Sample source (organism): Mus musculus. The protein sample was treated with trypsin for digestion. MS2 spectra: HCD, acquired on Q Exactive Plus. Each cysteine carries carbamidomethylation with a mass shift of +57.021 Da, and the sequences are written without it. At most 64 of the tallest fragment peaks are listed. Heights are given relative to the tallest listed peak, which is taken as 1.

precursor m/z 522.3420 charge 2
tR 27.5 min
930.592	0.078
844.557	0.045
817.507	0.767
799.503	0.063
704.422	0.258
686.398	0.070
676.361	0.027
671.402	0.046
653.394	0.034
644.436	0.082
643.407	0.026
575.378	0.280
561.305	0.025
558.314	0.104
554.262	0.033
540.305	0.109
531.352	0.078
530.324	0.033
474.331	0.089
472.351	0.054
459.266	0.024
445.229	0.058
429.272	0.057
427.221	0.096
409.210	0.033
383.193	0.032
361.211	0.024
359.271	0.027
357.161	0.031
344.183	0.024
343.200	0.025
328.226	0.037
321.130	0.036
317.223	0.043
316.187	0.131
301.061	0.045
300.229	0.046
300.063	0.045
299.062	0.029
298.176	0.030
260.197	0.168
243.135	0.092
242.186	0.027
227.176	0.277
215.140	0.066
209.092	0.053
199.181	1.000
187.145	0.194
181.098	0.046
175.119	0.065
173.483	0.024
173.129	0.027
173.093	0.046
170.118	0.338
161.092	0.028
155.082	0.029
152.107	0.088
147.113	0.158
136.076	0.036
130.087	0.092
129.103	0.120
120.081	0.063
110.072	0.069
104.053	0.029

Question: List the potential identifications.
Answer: LILETK(hib)IK
Posterior probability: 90%

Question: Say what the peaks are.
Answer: 147.113 is y1 | 260.197 is y2 | 474.331 is y3 | 575.378 is y4 | 704.422 is y5 | 817.507 is y6 | 930.592 is y7 | 227.176 is b2 | 129.103 is y1-H2O | 130.087 is y1-NH3 | 242.186 is y2-H2O | 799.503 is y6-H2O | 199.181 is a2 | 215.140 is LE-CO internal | 243.135 is LE internal | 298.176 is TK(hib)-H2O internal | 300.229 is K(hib)I-CO internal | 316.187 is TK(hib) internal | 328.226 is K(hib)I internal | 344.183 is LET internal | 427.221 is ETK(hib)-H2O internal | 429.272 is TK(hib)I internal | 445.229 is ETK(hib) internal | 558.314 is LETK(hib) internal

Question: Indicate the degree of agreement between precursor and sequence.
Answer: Theoretical m/z = 522.3392, thus error = +5.4 ppm.

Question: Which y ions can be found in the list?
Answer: y1, y2, y3, y4, y5, y6 and y7.